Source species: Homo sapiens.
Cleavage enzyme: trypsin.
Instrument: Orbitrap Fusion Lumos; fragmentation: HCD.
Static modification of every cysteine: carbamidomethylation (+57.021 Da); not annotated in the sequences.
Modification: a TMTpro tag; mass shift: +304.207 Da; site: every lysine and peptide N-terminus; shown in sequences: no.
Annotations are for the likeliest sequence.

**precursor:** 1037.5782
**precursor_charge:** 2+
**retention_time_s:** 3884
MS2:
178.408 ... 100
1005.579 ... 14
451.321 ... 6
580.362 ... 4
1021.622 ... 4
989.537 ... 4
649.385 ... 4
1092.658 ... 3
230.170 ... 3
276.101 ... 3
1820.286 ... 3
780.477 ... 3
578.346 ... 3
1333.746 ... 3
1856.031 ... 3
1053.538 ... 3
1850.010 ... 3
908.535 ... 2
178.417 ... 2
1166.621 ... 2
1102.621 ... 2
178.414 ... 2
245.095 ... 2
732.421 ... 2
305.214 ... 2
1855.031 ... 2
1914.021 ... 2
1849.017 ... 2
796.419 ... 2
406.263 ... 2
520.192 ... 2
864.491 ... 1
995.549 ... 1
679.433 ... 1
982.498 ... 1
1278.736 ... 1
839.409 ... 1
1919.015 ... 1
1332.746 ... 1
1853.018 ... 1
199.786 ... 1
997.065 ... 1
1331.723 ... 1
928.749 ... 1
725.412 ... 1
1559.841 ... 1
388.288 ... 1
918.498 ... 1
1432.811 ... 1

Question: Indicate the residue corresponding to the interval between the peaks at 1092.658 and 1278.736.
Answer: The gap amounts to 186.078; the matching residue is tryptophan (W) at residue mass 186.079.

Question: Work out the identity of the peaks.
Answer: 451.321 y1, 580.362 y2, 679.433 y3, 780.477 y4, 908.535 y5, 1021.622 y6, 1092.658 y7, 1278.736 y8, 406.263 b1, 578.346 b3, 649.385 b4, 796.419 b5, 982.498 b6, 1053.538 b7, 1166.621 b8, 1432.811 y10-64, 732.421 b5-64, 918.498 b6-64, 989.537 b7-64, 1102.621 b8-64, 1331.723 b10-64, 1559.841 b12-64, 1005.579 precursor-64(2+), 305.214 tag ion

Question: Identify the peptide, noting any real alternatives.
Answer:
1. TTAAM(+15.99)WALQTVEK 99%

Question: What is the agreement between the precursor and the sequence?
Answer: Calculated m/z 1037.5786 implies an error of -0.3 ppm.

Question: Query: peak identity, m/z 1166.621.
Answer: m/z 1166.621 is assigned as b8, that is, the first 8 residues (TTAAMWAL), charge 1+.